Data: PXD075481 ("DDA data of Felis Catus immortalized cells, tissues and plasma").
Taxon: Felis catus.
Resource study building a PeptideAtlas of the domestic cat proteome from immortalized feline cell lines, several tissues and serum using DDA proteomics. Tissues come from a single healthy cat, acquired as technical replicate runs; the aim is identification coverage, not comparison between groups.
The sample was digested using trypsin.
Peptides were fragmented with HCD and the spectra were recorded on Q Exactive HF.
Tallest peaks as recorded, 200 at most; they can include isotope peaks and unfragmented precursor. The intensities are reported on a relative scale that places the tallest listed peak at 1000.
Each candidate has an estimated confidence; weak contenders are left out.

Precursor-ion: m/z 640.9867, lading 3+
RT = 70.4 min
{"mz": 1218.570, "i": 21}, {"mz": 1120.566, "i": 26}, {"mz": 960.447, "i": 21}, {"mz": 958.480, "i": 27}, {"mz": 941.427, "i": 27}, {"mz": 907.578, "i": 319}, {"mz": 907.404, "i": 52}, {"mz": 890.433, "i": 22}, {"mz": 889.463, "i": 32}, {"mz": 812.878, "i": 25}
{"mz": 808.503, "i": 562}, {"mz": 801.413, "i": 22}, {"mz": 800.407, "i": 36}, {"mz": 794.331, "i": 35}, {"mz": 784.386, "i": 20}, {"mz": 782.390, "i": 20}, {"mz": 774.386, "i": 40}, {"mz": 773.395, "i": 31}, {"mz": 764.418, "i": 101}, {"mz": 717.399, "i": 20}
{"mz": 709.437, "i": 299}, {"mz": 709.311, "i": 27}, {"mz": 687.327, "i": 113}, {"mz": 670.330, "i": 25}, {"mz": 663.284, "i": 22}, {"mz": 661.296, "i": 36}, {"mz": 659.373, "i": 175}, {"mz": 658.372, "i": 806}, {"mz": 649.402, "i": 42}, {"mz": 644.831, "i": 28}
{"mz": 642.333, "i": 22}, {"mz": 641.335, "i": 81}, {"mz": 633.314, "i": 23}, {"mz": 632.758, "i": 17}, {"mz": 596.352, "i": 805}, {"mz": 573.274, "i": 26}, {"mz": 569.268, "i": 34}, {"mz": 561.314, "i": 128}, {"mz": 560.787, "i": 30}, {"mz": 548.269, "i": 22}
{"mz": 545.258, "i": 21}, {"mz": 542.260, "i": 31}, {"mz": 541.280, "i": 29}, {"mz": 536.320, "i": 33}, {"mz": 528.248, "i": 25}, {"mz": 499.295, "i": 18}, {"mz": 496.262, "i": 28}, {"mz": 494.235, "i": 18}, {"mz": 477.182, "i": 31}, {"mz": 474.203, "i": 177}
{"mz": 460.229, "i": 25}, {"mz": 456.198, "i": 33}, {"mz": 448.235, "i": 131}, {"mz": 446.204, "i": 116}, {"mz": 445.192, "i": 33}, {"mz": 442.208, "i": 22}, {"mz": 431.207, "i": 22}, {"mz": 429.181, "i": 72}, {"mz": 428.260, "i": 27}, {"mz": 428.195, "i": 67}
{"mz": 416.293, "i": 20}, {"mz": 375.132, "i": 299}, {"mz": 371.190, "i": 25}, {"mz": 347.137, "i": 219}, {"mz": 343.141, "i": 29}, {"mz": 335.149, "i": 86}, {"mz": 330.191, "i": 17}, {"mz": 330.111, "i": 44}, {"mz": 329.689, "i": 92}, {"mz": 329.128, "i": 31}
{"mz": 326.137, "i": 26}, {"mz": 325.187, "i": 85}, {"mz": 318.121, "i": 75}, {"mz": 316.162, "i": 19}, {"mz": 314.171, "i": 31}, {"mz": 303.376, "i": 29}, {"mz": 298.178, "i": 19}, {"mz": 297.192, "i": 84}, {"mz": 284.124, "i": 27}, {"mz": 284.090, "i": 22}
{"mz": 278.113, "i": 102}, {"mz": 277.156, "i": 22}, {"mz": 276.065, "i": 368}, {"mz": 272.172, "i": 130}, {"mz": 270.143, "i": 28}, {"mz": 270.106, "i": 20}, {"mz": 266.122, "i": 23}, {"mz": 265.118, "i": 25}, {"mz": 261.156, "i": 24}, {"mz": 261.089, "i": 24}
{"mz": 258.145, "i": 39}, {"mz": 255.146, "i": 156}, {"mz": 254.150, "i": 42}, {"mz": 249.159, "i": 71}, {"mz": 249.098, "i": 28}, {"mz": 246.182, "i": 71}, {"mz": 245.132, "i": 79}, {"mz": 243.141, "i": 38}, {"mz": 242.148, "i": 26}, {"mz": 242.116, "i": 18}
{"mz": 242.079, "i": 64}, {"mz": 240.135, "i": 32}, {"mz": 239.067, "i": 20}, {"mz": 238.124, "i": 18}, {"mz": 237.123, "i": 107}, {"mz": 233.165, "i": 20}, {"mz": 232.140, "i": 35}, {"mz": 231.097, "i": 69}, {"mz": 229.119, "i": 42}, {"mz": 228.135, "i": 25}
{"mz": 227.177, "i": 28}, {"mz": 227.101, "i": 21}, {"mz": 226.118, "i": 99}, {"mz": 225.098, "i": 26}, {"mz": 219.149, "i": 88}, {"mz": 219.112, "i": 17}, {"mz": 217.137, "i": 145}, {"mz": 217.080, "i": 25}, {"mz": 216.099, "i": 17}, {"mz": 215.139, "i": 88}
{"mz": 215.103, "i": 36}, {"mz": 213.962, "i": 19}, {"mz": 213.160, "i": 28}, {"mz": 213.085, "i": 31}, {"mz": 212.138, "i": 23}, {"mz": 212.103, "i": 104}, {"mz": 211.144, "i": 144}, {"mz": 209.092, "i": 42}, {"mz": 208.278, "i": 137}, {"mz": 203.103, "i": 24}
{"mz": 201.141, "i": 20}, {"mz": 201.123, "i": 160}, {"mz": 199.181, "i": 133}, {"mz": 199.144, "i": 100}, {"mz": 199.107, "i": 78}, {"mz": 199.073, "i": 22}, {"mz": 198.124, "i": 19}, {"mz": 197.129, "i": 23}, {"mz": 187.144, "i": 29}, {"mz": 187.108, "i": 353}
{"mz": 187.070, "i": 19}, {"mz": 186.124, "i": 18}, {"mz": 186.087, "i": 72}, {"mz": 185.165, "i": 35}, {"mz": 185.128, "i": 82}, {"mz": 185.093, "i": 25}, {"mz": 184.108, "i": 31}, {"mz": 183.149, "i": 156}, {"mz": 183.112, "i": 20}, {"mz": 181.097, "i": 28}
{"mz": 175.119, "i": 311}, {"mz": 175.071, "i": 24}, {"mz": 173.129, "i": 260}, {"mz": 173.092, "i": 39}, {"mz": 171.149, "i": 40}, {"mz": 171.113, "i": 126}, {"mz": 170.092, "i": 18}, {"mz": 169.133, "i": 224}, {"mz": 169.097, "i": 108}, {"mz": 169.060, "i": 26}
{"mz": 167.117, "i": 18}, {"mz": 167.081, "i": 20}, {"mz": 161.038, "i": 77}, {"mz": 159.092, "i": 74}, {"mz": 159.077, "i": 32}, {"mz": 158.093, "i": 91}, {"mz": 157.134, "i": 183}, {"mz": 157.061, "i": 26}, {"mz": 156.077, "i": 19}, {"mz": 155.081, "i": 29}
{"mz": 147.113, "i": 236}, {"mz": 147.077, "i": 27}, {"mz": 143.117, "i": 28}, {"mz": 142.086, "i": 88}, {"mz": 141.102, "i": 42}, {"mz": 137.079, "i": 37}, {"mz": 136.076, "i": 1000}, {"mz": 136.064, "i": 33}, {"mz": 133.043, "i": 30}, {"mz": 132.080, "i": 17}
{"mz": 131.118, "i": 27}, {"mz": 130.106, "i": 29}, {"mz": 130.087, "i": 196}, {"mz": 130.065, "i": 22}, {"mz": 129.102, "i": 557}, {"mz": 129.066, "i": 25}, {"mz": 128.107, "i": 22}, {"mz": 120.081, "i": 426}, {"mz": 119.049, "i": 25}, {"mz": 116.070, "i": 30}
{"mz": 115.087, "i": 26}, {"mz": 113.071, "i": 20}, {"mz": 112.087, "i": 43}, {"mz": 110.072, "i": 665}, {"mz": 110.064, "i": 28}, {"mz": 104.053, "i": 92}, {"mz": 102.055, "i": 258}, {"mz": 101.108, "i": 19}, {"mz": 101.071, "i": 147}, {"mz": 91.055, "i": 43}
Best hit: NKTEVDIYNADPLIC[Carbamidomethyl]R
How sure: 0.99
Other contenders: none found
Error: -1.5 ppm; Cleavages seen: 11 of 15; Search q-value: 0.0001; Precursor neutral mass: 1919.938 Da; Order taken from the database: N1-K2, T3-E4, V5-D6, N9-A10
Explained peaks: {"175.119": "y1", "335.149": "y2", "448.235": "y3", "561.314": "y4", "658.372": "y5", "329.689": "y5(2+)", "773.395": "y6", "958.480": "y8", "243.141": "b2", "237.123": "b4(2+)", "687.327": "b6", "800.407": "b7", "158.093": "y1-17", "318.121": "y2-17", "431.207": "y3-17", "226.118": "b2-17", "113.071": "b2-18(2+)", "782.390": "b7-18", "284.124": "internal ADP", "445.192": "internal TEVD", "101.108": "immonium K", "102.055": "immonium E", "112.087": "immonium R-17", "133.043": "immonium C(cam)", "136.076": "immonium Y", "137.079": "immonium Y M+1", "330.191": "y5(2+) M+1", "659.373": "y5 M+1", "801.413": "b7 M+1"}